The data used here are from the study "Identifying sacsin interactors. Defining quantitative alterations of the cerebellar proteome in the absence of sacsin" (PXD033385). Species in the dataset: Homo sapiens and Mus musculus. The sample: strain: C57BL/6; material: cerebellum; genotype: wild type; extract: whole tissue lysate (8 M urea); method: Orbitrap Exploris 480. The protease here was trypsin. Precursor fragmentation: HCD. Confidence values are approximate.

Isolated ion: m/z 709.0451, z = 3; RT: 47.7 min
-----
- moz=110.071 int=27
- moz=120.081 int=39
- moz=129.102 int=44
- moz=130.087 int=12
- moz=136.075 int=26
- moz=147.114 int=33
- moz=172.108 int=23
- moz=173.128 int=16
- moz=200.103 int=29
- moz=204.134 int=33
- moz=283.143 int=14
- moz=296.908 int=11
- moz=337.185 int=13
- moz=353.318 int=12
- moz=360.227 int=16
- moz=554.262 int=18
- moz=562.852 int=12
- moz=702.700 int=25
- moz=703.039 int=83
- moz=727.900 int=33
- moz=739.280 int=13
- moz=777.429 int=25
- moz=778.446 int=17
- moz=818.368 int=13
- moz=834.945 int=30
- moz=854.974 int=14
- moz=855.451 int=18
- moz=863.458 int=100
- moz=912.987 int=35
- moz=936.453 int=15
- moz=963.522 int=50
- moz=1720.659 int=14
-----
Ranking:
1. QATVGDVNT(fo)DRPGLLDLKGK 0.45
2. QATVGDVNTDRPGLLDLK(fo)GK 0.40
Organism: Mus musculus
Fragment annotation under the best match:
  129.102 y1-H2O
  130.087 y1-NH3
  147.114 y1
  172.108 a2
  200.103 b2
  204.134 y2
  283.143 b3-H2O
  554.262 b6-H2O
  703.039 prec-H2O 3+
  727.900 y13 2+
  777.429 y14 2+
  834.945 y15 2+
  863.458 y16 2+
  912.987 y17 2+
  963.522 y18 2+